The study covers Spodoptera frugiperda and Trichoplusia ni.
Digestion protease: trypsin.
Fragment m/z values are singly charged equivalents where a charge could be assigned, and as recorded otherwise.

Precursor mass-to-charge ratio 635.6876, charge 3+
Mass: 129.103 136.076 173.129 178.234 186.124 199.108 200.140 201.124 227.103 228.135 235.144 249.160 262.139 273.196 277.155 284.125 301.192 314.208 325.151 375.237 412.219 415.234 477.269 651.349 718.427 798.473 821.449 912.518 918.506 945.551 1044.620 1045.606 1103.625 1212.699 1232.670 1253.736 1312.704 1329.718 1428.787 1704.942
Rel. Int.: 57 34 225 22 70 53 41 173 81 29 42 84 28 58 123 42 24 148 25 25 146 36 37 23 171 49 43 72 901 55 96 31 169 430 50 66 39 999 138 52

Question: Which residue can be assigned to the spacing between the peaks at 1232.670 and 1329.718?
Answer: The difference is 97.048, which corresponds to proline (P), residue mass 97.053.

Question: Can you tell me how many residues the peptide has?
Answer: 17 residues in total.

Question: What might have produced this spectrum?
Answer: SILYVPEGKPGLFELSR (almost certain, 99%)

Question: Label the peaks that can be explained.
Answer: 136.076 -> imm(Y), 173.129 -> a2+, 186.124 -> internal GK, 199.108 -> internal PE-CO, 201.124 -> b2+, 227.103 -> internal PE, 249.160 -> internal LY-CO, 277.155 -> internal LY, 284.125 -> internal PEG, 314.208 -> b3+, 375.237 -> y3+, 412.219 -> internal PEGK, 415.234 -> internal PGLF, 477.269 -> b4+, 651.349 -> y5+, 821.449 -> y7+, 918.506 -> y8+, 1103.625 -> y10+, 1232.670 -> y11+, 1312.704 -> y12-NH3+, 1329.718 -> y12+, 1428.787 -> y13+, 1704.942 -> y15+

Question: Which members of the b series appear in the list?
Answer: b2, b3 and b4.